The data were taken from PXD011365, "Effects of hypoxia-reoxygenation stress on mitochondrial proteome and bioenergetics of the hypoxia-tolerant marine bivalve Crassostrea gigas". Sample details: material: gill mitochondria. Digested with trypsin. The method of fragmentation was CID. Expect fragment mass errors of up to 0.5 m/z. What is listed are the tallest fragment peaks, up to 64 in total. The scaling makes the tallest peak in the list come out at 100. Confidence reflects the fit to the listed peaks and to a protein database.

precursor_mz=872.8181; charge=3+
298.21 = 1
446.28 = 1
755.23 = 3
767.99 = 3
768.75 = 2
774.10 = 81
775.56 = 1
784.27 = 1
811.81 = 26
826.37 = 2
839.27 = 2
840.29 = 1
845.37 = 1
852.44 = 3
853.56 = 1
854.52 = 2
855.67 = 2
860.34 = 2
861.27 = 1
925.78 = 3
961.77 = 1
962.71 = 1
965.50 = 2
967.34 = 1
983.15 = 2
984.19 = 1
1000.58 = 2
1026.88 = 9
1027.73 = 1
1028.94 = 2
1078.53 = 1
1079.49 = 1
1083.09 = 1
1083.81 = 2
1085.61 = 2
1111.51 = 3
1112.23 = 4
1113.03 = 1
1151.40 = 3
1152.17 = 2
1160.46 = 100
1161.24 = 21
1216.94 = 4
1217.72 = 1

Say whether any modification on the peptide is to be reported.
No modification to report.

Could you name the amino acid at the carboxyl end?
Residue: lysine (K).

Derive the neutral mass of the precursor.
2615.432 Da, i.e. (m/z − 1.00728) × 3.

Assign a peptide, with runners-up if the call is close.
SPIPGLSDAQDTDLQLLGHLLLTAK (prob. 0.99)

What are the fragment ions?
774.10,y22^3
811.81,y23^3
852.44,y8
853.56,y8 13C
925.78,y17^2
1026.88,y19^2
1111.51,y21^2
1151.40,y22-H2O^2
1160.46,y22^2
1216.94,y23^2